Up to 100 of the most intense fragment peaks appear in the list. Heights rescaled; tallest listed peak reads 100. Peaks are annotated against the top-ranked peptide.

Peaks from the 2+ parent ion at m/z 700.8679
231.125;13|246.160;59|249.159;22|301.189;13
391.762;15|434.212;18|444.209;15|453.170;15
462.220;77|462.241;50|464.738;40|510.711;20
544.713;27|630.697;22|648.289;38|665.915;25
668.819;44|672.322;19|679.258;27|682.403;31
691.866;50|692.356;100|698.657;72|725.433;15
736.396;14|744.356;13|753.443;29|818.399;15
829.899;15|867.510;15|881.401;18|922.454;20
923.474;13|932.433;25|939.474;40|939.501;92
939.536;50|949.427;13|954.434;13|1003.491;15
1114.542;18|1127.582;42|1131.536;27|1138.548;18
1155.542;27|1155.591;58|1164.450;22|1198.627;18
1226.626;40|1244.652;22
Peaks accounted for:
246.160,y2 +AR
648.289,y6
818.399,y8 +VA
932.433,y10 +GG
1003.491,y11 +A
1131.536,y12 +Q
682.403,b7
753.443,b8 +A
939.501,b10 +AD
1155.591,b12 +SE
1226.626,b13 +A
736.396,b8-NH3
1138.548,b12-NH3
1127.582,a12
1198.627,a13
691.866,parent-H2O^2+
692.356,parent-NH3^2+
Peptide: RLQAGGVAADSEAR
Estimated probability: 99%
Modifications: none
Molecular formula: C56H97N21O21
Monoisotopic mass: 1399.7168 Da
Matched intensity: 44%
Neutral mass: 1399.721 Da
Stretches of unproven order: R1-L2, A9-D10, S11-E12

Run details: The enzyme used for digestion was trypsin. Spectrometer: Q Exactive HF.